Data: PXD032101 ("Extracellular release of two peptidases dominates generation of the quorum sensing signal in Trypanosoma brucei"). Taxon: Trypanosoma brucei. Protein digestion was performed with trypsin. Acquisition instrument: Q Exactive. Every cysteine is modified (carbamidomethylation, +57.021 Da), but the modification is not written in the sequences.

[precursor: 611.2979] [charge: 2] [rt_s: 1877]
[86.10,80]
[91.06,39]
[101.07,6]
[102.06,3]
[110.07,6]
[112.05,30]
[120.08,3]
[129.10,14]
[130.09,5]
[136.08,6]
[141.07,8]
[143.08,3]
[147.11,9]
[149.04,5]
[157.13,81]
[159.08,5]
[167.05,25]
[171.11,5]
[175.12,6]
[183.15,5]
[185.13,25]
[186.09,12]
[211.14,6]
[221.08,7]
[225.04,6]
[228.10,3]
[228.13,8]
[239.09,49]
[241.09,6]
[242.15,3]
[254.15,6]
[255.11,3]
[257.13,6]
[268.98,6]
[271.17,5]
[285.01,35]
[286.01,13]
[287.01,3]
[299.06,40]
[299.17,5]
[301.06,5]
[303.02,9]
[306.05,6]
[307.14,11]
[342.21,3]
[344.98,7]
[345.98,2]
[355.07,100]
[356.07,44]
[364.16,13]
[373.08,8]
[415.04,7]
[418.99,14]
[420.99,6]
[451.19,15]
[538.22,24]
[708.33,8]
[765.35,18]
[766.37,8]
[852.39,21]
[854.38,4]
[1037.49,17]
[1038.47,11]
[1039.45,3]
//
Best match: ALGGASGGLSSGCK
How sure: 99%
Alternative assignments: nothing close
Modified residues: only the fixed ones | Formula: C48H84N16O19S | Precursor error: -0.6 ppm | Cleavages seen: 11 of 13 | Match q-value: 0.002 | Protein match: 2-amino-3-ketobutyrate coenzyme A ligase, mitochondrial (Tb08.11J15.760, Q57YK7) | Organism: Trypanosoma brucei | Neutral mass: 1220.581 Da | Order not shown by the fragments: A1-L2, G8-L9
Fragment annotation:
86.10 → imm. L/I
129.10 → y1-H2O
130.09 → y1-NH3
147.11 → y1
157.13 → a2
185.13 → b2
186.09 → int. GGA
228.13 → int. LGG
242.15 → b3
271.17 → a4
299.17 → b4
307.14 → y2
364.16 → y3
451.19 → y4
538.22 → y5
708.33 → y7
765.35 → y8
852.39 → y9